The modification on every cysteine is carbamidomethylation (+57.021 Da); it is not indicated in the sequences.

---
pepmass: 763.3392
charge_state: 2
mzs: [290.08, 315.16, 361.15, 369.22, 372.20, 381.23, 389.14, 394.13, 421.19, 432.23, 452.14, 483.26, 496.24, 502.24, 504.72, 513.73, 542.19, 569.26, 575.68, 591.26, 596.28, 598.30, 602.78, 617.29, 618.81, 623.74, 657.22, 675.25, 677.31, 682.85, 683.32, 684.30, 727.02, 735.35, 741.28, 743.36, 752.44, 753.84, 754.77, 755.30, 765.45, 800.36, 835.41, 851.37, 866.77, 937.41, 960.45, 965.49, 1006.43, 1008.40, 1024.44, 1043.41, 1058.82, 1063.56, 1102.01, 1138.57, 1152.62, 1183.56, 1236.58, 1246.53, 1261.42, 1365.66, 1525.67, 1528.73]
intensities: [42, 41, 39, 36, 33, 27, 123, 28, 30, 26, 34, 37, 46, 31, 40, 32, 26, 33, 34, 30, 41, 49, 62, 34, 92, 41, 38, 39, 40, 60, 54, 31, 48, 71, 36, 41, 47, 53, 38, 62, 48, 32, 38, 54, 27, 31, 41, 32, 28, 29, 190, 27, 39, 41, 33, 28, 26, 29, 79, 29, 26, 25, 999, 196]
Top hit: CEVLSSDHDGGPPR
Posterior probability: 99%
Runners-up: none close
Formula: C61H96N20O24S; Monoisotopic mass: 1524.6627 Da; Matched intensity: 51%; Bond coverage: 9 of 13; Protein: Ropporin-1 (Ropn1, Q9ESG2); Organism: Mus musculus; Precursor neutral mass: 1524.664 Da; Peptide ends: one end was not made by the enzyme; Residues the ladder does not order: S6-D7, P12-R14
Peak annotations: 369.22 is y3; 483.26 is y5; 598.30 is y6; 735.35 is y7; 937.41 is y9; 1024.44 is y10; 569.26 is y11(2+); 1236.58 is y12; 618.81 is y12(2+); 1365.66 is y13; 683.32 is y13(2+); 290.08 is b2; 389.14 is b3; 502.24 is b4; 1043.41 is b9; 1006.43 is y10-H2O; 361.15 is a3; 1525.67 is p

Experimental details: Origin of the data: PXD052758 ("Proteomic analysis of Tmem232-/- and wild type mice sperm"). Sample from Mus musculus. Conditions of this sample: material: sperm from caudal epididymis; time: 8 weeks old; multiplexed genotypes: Tmem232 knockout and wild type. Protein cleavage by trypsin. MS instrument: timsTOF Pro. Fragment peaks have been charge-reduced to 1+ wherever their charge could be determined.